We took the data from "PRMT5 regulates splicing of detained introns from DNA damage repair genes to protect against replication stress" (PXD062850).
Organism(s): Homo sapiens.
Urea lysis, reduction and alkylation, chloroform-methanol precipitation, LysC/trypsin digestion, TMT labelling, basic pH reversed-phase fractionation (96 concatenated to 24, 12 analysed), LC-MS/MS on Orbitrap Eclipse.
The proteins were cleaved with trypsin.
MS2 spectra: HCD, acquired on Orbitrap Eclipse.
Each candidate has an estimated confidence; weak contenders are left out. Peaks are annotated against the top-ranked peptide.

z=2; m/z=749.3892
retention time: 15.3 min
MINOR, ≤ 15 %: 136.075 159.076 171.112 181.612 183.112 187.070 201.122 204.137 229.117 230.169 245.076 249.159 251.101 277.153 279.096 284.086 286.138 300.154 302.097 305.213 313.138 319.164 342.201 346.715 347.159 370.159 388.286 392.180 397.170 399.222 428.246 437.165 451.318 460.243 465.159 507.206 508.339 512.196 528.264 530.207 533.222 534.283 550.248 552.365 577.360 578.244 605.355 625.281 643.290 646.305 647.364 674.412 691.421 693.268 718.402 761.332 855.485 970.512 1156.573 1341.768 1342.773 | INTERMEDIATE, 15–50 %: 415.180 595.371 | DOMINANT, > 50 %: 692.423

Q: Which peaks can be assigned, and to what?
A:
451.32,y1 +K[+304.2071]
508.34,y2 +G
595.37,y3 +S
692.42,y4 +P
855.49,y5 +Y
428.25,y5^2+
970.51,y6 +D
1156.57,y8 +GE
229.12,b2 +LD
342.20,b3 +L
399.22,b4 +G
528.26,b5 +E
643.29,b6 +D
577.36,y3-H2O
674.41,y4-H2O
625.28,b6-H2O
201.12,a2
159.08,internal GE-CO
171.11,internal LG
187.07,internal GE
245.08,internal ED
251.10,internal DY-CO
279.10,internal DY
284.09,internal GED-H2O
286.14,internal DLG
300.15,internal LGE
302.10,internal GED
415.18,internal DLGE
465.16,internal GEDY
136.08,imm Y
305.21,cleaved tag

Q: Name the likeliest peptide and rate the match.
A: LDLGEDYPSGK[+304.2071]
ID confidence: very high

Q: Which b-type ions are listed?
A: b2, b3, b4, b5 and b6.

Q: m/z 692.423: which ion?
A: Ion: y4. m/z: 692.423. Corresponds to the last 4 residues (PSGK), charge 1+.

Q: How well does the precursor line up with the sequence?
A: The calculated m/z is 749.3914, so the error is -3.0 ppm.

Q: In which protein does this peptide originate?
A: ATP-dependent RNA helicase DHX15 (DHX15, O43143), residues 7 to 17.